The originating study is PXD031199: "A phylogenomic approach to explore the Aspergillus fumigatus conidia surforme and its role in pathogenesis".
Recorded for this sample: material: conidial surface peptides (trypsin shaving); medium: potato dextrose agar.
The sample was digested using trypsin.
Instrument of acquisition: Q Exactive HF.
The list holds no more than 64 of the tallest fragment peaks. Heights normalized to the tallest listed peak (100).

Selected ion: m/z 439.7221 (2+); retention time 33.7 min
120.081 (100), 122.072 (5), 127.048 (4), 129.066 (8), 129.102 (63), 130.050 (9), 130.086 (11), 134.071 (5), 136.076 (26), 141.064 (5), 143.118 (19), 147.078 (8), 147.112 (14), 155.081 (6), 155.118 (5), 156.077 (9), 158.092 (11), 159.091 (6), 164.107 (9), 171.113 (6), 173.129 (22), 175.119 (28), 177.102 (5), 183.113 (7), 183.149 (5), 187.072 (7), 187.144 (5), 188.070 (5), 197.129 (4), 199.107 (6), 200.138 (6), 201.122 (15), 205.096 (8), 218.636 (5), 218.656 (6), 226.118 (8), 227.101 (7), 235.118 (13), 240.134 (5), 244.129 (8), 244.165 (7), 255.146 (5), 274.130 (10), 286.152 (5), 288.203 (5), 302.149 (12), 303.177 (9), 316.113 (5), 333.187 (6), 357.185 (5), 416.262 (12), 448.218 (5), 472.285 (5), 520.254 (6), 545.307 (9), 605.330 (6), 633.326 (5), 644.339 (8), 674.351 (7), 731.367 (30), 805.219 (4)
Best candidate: FGEELQR [0.99]
Modified residues: none | Mass error: +0.3 ppm | Explained intensity: 35% | Order taken from the database: none
Peak annotations:
175.119 y1
303.177 y2
416.262 y3
545.307 y4
674.351 y5
731.367 y6
205.096 b2
158.092 y1-NH3
286.152 y2-NH3
357.185 y6-H2O^2
177.102 a2
316.113 int. GEE
120.081 imm(F)